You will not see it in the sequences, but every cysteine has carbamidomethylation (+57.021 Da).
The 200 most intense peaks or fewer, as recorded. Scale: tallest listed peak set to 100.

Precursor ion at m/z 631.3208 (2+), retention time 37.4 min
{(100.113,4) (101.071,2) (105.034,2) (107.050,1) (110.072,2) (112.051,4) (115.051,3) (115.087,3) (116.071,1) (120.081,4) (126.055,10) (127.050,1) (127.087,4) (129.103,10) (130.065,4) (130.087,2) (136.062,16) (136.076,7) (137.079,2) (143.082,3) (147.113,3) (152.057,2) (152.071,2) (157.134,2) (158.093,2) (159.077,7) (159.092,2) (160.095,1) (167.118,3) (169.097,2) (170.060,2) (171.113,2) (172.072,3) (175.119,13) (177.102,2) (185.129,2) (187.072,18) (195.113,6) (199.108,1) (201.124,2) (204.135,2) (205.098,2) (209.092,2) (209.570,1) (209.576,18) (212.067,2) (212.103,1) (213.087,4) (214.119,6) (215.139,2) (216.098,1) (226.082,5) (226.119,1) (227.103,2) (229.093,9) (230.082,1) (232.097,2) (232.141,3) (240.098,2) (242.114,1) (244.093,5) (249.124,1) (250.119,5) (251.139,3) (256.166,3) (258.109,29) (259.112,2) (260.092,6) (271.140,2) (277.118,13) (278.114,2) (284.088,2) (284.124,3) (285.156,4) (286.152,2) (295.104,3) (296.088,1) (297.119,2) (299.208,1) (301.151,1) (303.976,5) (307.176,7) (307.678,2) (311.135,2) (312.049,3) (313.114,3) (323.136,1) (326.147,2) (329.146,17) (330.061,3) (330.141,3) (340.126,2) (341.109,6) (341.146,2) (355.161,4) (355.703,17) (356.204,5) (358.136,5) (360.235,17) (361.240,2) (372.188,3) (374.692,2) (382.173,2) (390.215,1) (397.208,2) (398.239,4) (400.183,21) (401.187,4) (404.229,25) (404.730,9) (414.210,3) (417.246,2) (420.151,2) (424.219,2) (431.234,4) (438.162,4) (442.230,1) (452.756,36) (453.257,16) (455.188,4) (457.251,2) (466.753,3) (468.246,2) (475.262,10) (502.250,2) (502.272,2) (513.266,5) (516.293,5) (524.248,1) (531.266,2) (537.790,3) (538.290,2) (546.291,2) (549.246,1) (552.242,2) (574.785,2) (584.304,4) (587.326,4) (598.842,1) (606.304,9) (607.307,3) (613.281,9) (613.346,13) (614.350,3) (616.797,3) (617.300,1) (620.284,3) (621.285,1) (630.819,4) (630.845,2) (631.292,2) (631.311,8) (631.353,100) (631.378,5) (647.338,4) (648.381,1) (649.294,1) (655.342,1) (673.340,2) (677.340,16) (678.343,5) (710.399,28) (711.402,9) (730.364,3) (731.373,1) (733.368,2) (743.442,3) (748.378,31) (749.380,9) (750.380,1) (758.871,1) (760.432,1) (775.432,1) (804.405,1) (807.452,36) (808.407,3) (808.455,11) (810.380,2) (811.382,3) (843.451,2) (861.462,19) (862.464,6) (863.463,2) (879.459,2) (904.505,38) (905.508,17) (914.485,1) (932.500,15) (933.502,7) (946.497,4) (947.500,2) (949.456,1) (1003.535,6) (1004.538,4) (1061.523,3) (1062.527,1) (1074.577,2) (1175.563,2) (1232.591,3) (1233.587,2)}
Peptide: GGNEPPPPPPFR
Match confidence: 0.99
Modifications: none; Formula: C58H84N16O16; Calculated mass: 1260.6251 Da; Protein match: Serine/threonine-protein phosphatase 1 regulatory subunit 10 (Ppp1r10, Q80W00); Protein's organism: Mus musculus; Observed mass: 1260.627 Da
Peaks accounted for:
m/z 115.051: b_2
m/z 120.081: imm(F)
m/z 158.093: y_1-NH3
m/z 175.119: y_1
m/z 212.067: b_3-NH3
m/z 229.093: b_3
m/z 323.136: internal NEP-H2O
m/z 330.141: a_4
m/z 340.126: b_4-H2O
m/z 341.109: b_4-NH3
m/z 341.146: internal NEP
m/z 355.703: y_6^2
m/z 356.204: y_6^2 iso1
m/z 358.136: b_4
m/z 404.229: y_7^2
m/z 404.730: y_7^2 iso1
m/z 438.162: b_5-NH3
m/z 452.756: y_8^2
m/z 453.257: y_8^2 iso1
m/z 455.188: b_5
m/z 516.293: y_4
m/z 524.248: a_6
m/z 552.242: b_6
m/z 613.346: y_5
m/z 614.350: y_5 iso1
m/z 649.294: b_7
m/z 710.399: y_6
m/z 711.402: y_6 iso1
m/z 807.452: y_7
m/z 808.455: y_7 iso1
m/z 904.505: y_8
m/z 905.508: y_8 iso1

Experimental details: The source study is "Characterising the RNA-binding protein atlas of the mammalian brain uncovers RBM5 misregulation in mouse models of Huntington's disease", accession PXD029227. Material from Mus musculus was analysed. The study develops brain-pCLAP, a UV cross-linking and oligo(dT) pull-down workflow that identifies RNA-binding proteins and their RNA-binding regions in mouse brain. In these runs, one hemisphere of each wild-type mouse brain was UV cross-linked and the other was left un-cross-linked as background control. Four mice were used. The sample: material: brain hemisphere dissociated cells; genotype: wild type (R6/2 littermate); treatment: UV cross-linked (254 nm); extract: oligo(dT) pull-down of RNA-bound peptides; method: Q Exactive HF, C18 nanoLC, DDA. Digested with trypsin. MS2 fragmentation method: HCD.